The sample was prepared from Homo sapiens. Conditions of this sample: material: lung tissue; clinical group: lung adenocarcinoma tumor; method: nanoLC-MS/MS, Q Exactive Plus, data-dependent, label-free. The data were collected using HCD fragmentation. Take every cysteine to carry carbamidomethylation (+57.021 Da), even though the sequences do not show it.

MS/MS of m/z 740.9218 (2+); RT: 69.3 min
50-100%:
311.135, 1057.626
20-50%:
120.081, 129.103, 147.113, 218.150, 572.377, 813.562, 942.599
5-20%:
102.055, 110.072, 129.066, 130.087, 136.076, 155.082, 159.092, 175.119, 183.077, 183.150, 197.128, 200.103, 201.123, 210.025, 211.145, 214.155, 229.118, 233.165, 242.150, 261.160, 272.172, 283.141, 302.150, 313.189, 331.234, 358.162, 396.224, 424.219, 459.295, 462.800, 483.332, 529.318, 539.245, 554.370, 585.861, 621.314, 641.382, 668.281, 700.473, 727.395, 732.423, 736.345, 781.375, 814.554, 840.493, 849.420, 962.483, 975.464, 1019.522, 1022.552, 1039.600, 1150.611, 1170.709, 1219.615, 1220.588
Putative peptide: (-17.03)-QAQIDELKLQLAK
Match confidence: confident, 99%
Not ruled out: -
Molecular formula: C66H113N17O21
Calculated monoisotopic mass: 1479.8297 Da
Precursor error: -0.4 ppm
Source protein: Myosin-10 (MYH10, P35580)
Residues: 1075-1087
Protein's organism: Homo sapiens
Order not fixed by the main ion series: Q1-A2
Matched peaks:
E immonium: 102.055
y(1)-H2O+: 129.103
y(1)-NH3+: 130.087
y(1)+: 147.113
a(2)+: 155.082
b(2)+: 183.077
internal AQ: 200.103
y(2)-NH3+: 201.123
internal QI-CO: 214.155
y(2)+: 218.150
internal ID: 229.118
internal QI: 242.150
a(3)+: 283.141
b(3)+: 311.135
internal AQI: 313.189
y(3)+: 331.234
internal IDE: 358.162
a(4)+: 396.224
b(4)+: 424.219
y(4)+: 459.295
y(8)-H2O++: 462.800
internal LKLQ: 483.332
y(9)++: 529.318
b(5)+: 539.245
y(5)+: 572.377
y(10)++: 585.861
y(6)+: 700.473
b(7)+: 781.375
y(7)+: 813.562
y(8)+: 942.599
b(9)+: 1022.552
y(9)+: 1057.626
b(10)+: 1150.611
y(10)+: 1170.709